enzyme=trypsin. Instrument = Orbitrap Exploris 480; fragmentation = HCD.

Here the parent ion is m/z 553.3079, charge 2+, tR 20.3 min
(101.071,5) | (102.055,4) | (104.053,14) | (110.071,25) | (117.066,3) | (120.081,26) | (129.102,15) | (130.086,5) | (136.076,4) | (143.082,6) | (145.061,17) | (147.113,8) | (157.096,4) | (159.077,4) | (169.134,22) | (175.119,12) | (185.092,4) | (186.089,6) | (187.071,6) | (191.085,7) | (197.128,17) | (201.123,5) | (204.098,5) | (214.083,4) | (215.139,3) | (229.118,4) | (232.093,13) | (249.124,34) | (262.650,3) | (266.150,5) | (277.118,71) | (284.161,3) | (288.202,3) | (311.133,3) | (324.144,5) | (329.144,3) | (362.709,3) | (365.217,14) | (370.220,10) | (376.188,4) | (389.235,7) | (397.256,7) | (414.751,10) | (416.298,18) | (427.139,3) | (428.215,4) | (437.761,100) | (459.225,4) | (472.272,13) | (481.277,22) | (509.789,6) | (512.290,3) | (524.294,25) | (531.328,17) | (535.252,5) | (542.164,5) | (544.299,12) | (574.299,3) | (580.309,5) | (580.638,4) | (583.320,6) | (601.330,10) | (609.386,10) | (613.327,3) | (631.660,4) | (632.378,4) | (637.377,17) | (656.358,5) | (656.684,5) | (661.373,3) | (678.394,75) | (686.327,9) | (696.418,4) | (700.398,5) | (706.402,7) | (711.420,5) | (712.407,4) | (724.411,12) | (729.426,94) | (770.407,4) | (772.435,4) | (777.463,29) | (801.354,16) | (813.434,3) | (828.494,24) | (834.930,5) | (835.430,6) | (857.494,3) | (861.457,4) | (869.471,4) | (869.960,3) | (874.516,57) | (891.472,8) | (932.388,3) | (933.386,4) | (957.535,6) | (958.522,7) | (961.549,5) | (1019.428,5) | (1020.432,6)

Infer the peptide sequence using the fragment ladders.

The 2+ precursor at m/z 553.3079 corresponds to a neutral mass of 1104.601 Da.

y series | from C-terminus | start H2O + H+ (19.018):
y1 175.119: +156.101 = R
y2 288.202: +113.083 = L/I
y3 416.298: +128.096 = K
y4 531.328: +115.030 = D
y5 678.394: +147.066 = F
y6 777.463: +99.069 = V
y7 874.516: +97.053 = P
y8 961.549: +87.033 = S
The whole peptide (MH+) lies 144.06 above the last y ion, matching maybe G + S; order not shown

The b ions, taken from the N-terminus, build up from a proton (1.007):
b2 145.061: +144.054 = maybe G + S; order not shown
b3 232.093: +87.032 = S
b4 329.144: +97.051 = P
b5 428.215: +99.071 = V

Putting the steps together: <gap 144.054>SPVFDKLR. This is not a full sequence. Read L as L or I.

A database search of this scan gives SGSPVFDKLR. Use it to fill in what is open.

Gap 144.054 -> SG (144.053)
The peptide's calculated mass is 1104.593 Da.

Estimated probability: 0.90
Fragment annotation:
  117.066 a2
  120.081 imm. F
  145.061 b2
  175.119 y1
  204.098 a3
  214.083 b3-H2O
  232.093 b3
  266.150 int(SPV-H2O)
  284.161 int(SPV)
  288.202 y2
  311.133 b4-H2O
  329.144 b4
  389.235 y6²⁺
  416.298 y3
  428.215 b5
  437.761 y7²⁺
  459.225 int(PVFD)
  472.272 y8-H2O²⁺
  481.277 y8²⁺
  509.789 y9²⁺
  531.328 y4
  544.299 precursor-H2O²⁺
  661.373 y5-NH3
  678.394 y5
  777.463 y6
  857.494 y7-NH3
  874.516 y7
  961.549 y8
Probably co-isolated: VRNPGLSMDCADHLK (3+, m/z 552.61): y1 147.113, b3 370.220, y3 397.256, b5 524.294, y5 583.320, b6 637.377, y6 686.327, b7 724.411, y7 801.354, y9 1019.428